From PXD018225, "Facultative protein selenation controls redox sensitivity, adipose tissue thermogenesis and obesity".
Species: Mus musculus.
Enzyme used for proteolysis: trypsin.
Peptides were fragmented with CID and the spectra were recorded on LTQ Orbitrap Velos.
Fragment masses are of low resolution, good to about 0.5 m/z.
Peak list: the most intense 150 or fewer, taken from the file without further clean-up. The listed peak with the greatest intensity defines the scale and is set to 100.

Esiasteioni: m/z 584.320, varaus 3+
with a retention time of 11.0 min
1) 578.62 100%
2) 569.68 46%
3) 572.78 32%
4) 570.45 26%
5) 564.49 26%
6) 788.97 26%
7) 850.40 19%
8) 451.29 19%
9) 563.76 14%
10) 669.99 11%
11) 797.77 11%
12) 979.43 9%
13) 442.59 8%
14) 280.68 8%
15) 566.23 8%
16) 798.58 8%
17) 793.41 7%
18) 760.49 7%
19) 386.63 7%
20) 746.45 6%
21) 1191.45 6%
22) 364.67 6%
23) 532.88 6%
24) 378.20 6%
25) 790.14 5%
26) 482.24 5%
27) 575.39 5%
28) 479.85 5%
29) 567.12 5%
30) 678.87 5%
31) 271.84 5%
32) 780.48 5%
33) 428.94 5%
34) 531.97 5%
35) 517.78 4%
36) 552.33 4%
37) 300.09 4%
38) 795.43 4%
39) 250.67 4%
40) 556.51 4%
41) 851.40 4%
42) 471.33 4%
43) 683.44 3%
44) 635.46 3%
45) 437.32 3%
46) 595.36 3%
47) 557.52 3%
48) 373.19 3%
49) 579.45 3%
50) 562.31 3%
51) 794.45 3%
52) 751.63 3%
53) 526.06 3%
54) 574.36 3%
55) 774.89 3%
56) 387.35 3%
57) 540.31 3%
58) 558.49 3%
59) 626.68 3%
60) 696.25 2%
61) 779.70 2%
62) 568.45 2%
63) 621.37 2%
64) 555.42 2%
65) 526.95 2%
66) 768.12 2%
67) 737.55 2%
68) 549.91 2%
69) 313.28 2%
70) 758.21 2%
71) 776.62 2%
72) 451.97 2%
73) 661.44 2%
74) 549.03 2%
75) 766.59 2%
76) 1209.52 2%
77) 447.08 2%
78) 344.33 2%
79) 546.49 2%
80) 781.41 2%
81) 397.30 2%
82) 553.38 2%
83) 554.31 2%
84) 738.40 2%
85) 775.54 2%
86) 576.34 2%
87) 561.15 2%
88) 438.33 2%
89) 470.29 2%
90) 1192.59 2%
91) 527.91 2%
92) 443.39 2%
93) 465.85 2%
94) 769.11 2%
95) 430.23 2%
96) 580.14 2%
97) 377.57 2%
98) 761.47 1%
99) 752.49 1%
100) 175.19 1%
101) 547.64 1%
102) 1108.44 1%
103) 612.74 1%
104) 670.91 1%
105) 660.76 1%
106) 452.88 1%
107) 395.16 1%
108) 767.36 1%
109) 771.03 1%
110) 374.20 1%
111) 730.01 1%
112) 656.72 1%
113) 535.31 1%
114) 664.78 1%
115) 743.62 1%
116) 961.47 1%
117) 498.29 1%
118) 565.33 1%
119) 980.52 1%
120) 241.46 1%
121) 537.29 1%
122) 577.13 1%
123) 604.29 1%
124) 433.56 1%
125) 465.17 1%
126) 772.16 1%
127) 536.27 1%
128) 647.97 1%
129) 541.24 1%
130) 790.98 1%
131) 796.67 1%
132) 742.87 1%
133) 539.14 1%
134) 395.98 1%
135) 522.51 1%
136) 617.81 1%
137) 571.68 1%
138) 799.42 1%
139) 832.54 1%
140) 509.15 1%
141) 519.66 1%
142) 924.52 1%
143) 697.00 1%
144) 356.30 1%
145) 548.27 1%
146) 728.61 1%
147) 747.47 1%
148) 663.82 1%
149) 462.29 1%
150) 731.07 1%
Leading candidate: (tmt)-RRTEEGPTLSYGR
Certainty: firm, 99%
Modifications: a TMT 6/10/11-plex tag on the N-terminus | Theoretical neutral mass: 1749.9325 Da | Explained intensity: 26% | Observed mass: 1749.938 Da | Stretches of unproven order: R2-E4
Fragment matches:
m/z 482.24: y4
m/z 595.36: y5
m/z 696.25: y6
m/z 793.41: y7
m/z 850.40: y8
m/z 979.43: y9
m/z 683.44: y12^2+
m/z 451.29: b5^2+
m/z 479.85: b6^2+
m/z 635.46: b9^2+
m/z 678.87: b10^2+
m/z 760.49: b11^2+
m/z 788.97: b12^2+
m/z 569.68: b8-H2O^2+
m/z 669.99: b10-H2O^2+
m/z 794.45: y7 isotope
m/z 851.40: y8 isotope
m/z 980.52: y9 isotope